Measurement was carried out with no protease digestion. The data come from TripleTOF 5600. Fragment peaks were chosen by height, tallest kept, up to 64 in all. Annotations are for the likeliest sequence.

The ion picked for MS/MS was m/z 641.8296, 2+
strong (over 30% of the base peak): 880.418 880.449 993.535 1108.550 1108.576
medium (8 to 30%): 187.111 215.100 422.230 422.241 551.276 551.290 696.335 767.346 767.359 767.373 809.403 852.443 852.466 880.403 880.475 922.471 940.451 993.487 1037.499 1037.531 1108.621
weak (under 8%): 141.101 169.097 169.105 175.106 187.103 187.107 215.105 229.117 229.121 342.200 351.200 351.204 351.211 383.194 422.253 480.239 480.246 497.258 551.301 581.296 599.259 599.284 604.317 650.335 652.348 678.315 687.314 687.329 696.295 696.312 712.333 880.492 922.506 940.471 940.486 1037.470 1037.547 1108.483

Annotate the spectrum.
- 141.101: a2
- 169.097: b2
- 175.106: y2
- 342.200: int DLI
- 351.204: int PPGV
- 383.194: int PGVE
- 422.241: b5
- 480.246: int PPGVE
- 551.276: b6
- 581.296: int PPGVET
- 652.348: b7
- 767.359: b8
- 852.443: a9
- 880.449: b9
- 993.535: b10
- 1108.550: b11

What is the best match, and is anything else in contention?
APPGVETDLIDVG
Conf.: confident

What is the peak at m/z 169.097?
The m/z 169.097 peak is b2, meaning the first 2 residues (AP), charge 1+.

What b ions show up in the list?
b2, b5, b6, b7, b8, b9, b10 and b11.

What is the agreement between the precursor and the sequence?
Calculated m/z 641.8299 implies an error of -0.5 ppm.

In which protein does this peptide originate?
IST1 homolog (IST1, P53990), residues 187 to 199.